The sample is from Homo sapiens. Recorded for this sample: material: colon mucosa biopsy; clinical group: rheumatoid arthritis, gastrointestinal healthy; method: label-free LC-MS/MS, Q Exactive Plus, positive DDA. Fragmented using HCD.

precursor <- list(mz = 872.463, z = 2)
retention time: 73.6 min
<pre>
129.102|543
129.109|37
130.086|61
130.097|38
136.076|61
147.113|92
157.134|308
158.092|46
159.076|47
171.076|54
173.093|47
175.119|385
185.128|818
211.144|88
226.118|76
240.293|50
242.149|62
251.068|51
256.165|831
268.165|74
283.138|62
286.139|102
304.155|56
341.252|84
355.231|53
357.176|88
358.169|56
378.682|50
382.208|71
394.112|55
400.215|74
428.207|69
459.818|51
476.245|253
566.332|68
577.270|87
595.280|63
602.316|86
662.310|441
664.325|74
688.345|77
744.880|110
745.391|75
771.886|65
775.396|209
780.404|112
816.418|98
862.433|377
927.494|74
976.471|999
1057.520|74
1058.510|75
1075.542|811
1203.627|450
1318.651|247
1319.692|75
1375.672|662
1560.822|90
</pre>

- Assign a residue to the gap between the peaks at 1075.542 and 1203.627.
  The residue mass of lysine (K) is 128.095, which matches the gap of 128.085.

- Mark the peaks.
  175.119 → y1 +R
476.245 → y4 +TAE
662.310 → y6 +GE
775.396 → y7 +L
862.433 → y8 +S
976.471 → y9 +N
1075.542 → y10 +V
1203.627 → y11 +K
602.316 → y11(2+)
1318.651 → y12 +D
1375.672 → y13 +G
688.345 → y13(2+)
744.880 → y14(2+) +L
780.404 → y15(2+) +A
185.128 → b2 +LA
256.165 → b3 +A
158.092 → y1-NH3
358.169 → y3-NH3
1057.520 → y10-H2O
1058.510 → y10-NH3
771.886 → y15-NH3(2+)
157.134 → a2
173.093 → internal-TA
242.149 → internal-ALG
286.139 → internal-LGD
357.176 → internal-ALGD
400.215 → internal-GDKV

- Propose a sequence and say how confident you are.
  LAALGDKVNSLGETAER
Reliability: 99%

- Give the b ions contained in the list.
  b2 and b3.